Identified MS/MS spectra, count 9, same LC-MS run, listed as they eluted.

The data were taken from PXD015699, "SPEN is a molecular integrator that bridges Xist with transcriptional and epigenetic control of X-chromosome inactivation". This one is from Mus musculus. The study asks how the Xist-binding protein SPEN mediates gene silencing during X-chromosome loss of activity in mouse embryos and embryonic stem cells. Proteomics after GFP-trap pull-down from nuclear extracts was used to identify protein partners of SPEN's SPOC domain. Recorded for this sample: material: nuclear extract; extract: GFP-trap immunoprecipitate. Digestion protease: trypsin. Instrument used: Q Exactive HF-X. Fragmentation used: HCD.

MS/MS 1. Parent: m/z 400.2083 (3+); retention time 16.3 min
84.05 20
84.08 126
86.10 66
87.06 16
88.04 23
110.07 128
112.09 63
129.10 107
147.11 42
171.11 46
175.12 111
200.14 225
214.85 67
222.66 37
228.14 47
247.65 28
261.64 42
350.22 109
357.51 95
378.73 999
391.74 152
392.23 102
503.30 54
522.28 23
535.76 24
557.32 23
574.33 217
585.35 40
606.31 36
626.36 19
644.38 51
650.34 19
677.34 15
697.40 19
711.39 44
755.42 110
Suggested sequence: HRVEAGMDRK (90%)
Modified residues: none
Stretches of unproven order: H1-E4, M7-R9
Fragment assignments:
110.07 → imm(H)
84.08 → imm(K-17)
129.10 → y1-18
112.09 → imm(R-17)
147.11 → y1
261.64 → b4(2+)
606.31 → y5
522.28 → b4
88.04 → imm(D)
84.05 → imm(E-18)
650.34 → b6
677.34 → y6

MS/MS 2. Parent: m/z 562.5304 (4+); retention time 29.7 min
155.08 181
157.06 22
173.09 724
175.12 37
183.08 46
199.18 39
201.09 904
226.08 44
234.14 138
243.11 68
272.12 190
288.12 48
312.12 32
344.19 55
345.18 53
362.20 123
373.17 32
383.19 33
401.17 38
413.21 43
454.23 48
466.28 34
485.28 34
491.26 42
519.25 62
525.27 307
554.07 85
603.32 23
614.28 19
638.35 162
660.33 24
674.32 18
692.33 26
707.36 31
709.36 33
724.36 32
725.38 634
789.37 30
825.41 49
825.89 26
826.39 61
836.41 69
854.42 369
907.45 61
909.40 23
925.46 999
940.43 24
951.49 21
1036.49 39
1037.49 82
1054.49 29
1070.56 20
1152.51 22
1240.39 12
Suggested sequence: NQQLINQQKDPDTEEYRK (90%)
Modified residues: none
Stretches of unproven order: N1-Q2, Q3-I5, N6-K9, Y16-K18
Fragment assignments:
1037.49 → y8
243.11 → b2
519.25 → y8(2+)
825.41 → y6
226.08 → b2-17
413.21 → y6(2+)
466.28 → y3
724.36 → y5
825.89 → y13(2+)
940.43 → y7
1152.51 → y9

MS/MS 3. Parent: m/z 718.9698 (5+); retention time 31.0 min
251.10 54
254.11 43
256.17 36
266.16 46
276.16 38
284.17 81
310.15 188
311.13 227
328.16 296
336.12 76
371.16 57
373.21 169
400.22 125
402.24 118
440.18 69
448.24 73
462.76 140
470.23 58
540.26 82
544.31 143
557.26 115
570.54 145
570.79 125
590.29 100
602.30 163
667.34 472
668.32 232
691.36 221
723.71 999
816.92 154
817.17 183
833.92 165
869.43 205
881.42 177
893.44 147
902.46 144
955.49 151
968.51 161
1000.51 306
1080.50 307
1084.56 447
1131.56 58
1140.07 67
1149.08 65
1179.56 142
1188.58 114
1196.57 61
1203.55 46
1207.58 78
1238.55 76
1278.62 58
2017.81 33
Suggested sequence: QAQPSSKPASDVVQPAPVHTQGQVNDENRRPPR (90%)
Modified residues: none
Stretches of unproven order: Q1-Q3, P4-K7, P8-A9, S10-Q14, P15-A16, P17-V18, T20-D26, E27-R33
Fragment assignments:
667.34 → y17(3+)
1084.56 → y19(2+)
1080.50 → b11-17
1000.51 → y17(2+)
328.16 → b3
311.13 → b3-17
310.15 → b3-18
833.92 → y14(2+)
955.49 → y26(3+)
893.44 → y15-18(2+)
902.46 → y15(2+)
1179.56 → b12-17
462.76 → y7(2+)
400.22 → PSSK internal
590.29 → b12-17(2+)
540.26 → b11-18(2+)
448.24 → b9(2+)
1140.07 → y20-17(2+)
1278.62 → b13-17
470.23 → PASDV internal
371.16 → PASD internal

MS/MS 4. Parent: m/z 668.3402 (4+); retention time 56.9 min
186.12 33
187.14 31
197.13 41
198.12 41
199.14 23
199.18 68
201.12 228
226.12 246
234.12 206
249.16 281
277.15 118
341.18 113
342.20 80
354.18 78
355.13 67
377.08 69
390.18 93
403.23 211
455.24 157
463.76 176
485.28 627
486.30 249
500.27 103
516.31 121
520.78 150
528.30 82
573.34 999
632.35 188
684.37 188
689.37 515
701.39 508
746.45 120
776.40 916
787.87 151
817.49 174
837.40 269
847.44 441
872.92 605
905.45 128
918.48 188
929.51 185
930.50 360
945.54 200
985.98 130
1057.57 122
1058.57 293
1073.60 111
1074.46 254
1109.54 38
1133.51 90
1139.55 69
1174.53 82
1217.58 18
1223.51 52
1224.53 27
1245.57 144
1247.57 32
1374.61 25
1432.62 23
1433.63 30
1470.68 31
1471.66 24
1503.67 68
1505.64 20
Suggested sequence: IKEEPLDDEYDRAVAPQQGLLDR (90%)
Modified residues: none
Stretches of unproven order: I1-E4, P5-A13, P16-Q17, L21-R23
Fragment assignments:
573.34 → y5
872.92 → b15(2+)
701.39 → y6
837.40 → b14(2+)
403.23 → y3
684.37 → y6-17
463.76 → y8(2+)
455.24 → y8-17(2+)
787.87 → b13(2+)
516.31 → y4
500.27 → b4
342.20 → y6-18(2+)
354.18 → PQQ internal

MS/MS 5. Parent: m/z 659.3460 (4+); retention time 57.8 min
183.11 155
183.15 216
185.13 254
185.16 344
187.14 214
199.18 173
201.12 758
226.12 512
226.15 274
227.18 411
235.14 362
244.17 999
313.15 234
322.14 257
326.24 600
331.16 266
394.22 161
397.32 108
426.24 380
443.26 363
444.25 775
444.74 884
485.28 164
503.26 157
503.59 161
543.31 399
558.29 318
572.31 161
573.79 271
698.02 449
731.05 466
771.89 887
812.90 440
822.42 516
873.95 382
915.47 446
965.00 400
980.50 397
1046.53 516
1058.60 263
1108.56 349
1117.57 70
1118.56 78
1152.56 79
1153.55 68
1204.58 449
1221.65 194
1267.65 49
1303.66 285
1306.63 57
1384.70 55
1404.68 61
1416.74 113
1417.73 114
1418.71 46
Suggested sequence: SDKLVYVDLLREEADTKTDAGAPK (90%)
Modified residues: none
Stretches of unproven order: S1-K3, L9-D15, K17-T18, A20-A22, P23-K24
Fragment assignments:
244.17 → y2
444.74 → y9(2+)
444.25 → b4
1046.53 → y19(2+)
226.12 → GAP internal
731.05 → y20(3+)
698.02 → y19(3+)
915.47 → y17(2+)
227.18 → LL internal
965.00 → y18(2+)
543.31 → b5
873.95 → b15(2+)
426.24 → b4-18
443.26 → y5
558.29 → y6
226.15 → y2-18
331.16 → b3
313.15 → b3-18
199.18 → LL-28 internal
572.31 → y16(3+)
394.22 → y8(2+)

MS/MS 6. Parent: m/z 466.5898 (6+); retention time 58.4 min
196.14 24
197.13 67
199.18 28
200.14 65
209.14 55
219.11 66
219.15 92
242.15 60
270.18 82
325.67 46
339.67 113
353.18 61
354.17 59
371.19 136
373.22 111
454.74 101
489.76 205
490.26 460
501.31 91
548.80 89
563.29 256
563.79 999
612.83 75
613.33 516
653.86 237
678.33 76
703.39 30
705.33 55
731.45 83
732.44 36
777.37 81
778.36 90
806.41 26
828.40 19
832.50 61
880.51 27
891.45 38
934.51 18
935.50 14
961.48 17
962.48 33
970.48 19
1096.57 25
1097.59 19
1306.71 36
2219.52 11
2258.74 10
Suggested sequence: QLELVEPSGWIHVPLTDNHKKPTR (90%)
Modified residues: none
Stretches of unproven order: Q1-L2, L4-H12, P14-L15, T16-D17, N18-K20, P22-R24
Fragment assignments:
653.86 → y11(2+)
489.76 → y8-17(2+)
371.19 → b3
373.22 → y3
501.31 → y4
548.80 → y9(2+)
678.33 → PSGWIH internal
353.18 → b3-18
242.15 → b2
354.17 → b3-17
1306.71 → y11
703.39 → y12(2+)
880.51 → y7
1096.57 → y9
1097.59 → y19-18(2+)
935.50 → b9-18

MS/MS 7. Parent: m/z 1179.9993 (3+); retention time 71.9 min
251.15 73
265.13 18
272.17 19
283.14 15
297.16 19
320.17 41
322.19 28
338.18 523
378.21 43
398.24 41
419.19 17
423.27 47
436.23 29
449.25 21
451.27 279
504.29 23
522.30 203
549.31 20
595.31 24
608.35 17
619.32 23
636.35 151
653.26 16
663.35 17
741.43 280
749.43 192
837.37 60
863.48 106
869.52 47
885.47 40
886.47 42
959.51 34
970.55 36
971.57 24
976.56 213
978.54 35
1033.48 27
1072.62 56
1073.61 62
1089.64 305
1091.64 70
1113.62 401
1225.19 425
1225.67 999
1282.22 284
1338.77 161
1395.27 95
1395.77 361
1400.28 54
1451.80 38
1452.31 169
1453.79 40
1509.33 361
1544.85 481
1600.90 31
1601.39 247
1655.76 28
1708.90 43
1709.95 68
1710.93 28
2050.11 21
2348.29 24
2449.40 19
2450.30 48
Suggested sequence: TVHLANLNLLPQGAQATSELRQVLTKPQQQIK (90%)
Modified residues: none
Stretches of unproven order: T1-H3, P11-L24, P27-K32
Fragment assignments:
338.18 → b3
1225.19 → y22(2+)
1089.64 → b10
741.43 → y6
451.27 → b4
976.56 → b9
522.30 → b5
749.43 → b7
636.35 → b6
863.48 → b8
1395.27 → y25(2+)
251.15 → HL internal
1709.95 → y31-18(2+)
1072.62 → b10-17
869.52 → y7
423.27 → a4
320.17 → b3-18
970.55 → y8
959.51 → b9-17
1600.90 → y29(2+)
436.23 → HLAN internal
322.19 → HLA internal
619.32 → b6-17
504.29 → b5-18
608.35 → a6
283.14 → PQG internal

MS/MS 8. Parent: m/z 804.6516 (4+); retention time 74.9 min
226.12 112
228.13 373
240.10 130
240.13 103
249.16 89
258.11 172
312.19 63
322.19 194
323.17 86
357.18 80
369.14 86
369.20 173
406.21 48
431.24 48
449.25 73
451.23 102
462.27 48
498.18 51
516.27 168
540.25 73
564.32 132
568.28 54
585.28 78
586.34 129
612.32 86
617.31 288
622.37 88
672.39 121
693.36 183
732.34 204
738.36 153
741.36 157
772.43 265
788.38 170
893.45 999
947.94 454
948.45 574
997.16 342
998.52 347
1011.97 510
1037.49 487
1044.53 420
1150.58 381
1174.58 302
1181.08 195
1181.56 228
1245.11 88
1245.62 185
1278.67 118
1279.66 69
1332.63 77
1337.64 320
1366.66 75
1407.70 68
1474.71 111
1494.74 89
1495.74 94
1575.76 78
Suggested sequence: VQEQELKYEFEQGLSEKLSEQELEFR (99%)
Modified residues: none
Stretches of unproven order: V1-Q2, Q4-L6, Y8-L14, S19-Q21, F25-R26
Fragment assignments:
1037.49 → y8
1150.58 → y9
228.13 → b2
1181.08 → y19(2+)
322.19 → y2
1245.62 → y20(2+) 13C
693.36 → y5
564.32 → y4
1278.67 → y10
226.12 → y3(2+)
451.23 → y3
1495.74 → y12 13C
1494.74 → y12
1245.11 → y20(2+)
357.18 → b3
1407.70 → y11
568.28 → KYEF internal

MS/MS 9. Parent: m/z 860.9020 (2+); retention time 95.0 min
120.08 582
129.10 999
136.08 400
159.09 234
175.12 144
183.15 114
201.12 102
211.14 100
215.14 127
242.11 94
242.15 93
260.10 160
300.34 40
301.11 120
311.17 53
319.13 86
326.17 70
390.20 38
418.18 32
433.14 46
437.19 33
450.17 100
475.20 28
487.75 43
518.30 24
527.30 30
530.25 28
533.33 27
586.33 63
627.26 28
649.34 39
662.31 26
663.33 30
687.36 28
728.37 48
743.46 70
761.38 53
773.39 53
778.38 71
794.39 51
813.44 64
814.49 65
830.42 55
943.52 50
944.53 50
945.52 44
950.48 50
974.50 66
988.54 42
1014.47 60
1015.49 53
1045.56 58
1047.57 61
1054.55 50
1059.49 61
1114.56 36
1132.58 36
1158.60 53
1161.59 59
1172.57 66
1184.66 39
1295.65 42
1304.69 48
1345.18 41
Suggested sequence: LEGTEDLSDVLVMQGD (90%)
Modified residues: none
Stretches of unproven order: L1-E5, D6-V10, Q14-D16
Fragment assignments:
215.14 → a2
301.11 → y3-18
450.17 → y4
319.13 → y3
1172.57 → b11
1059.49 → b10
433.14 → y4-17
627.26 → b6-18
530.25 → b5
662.31 → y6